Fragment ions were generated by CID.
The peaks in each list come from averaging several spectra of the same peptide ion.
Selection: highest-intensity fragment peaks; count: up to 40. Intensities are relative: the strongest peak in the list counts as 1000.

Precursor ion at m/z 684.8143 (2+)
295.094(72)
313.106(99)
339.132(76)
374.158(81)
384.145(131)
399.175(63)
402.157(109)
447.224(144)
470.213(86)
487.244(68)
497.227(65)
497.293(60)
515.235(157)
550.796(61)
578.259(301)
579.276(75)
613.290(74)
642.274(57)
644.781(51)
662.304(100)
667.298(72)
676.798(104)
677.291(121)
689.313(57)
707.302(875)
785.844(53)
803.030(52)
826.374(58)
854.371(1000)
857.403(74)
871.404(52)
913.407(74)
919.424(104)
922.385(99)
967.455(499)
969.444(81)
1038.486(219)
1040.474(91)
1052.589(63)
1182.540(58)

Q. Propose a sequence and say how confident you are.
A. ADGSALFEMGNTR, 99%

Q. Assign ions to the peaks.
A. 313.106 is b4-H2O | 374.158 is a5 | 384.145 is b5-H2O | 402.157 is b5 | 447.224 is y4 | 487.244 is a6 | 497.227 is b6-H2O | 515.235 is b6 | 578.259 is y5 | 662.304 is b7 | 707.302 is y6 | 854.371 is y7 | 922.385 is b9 | 967.455 is y8 | 1038.486 is y9 | 1182.540 is y11

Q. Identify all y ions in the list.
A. y4, y5, y6, y7, y8, y9 and y11.

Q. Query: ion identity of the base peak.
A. At m/z 854.371: y7, corresponding to the last 7 residues (FEMGNTR), charge 1+.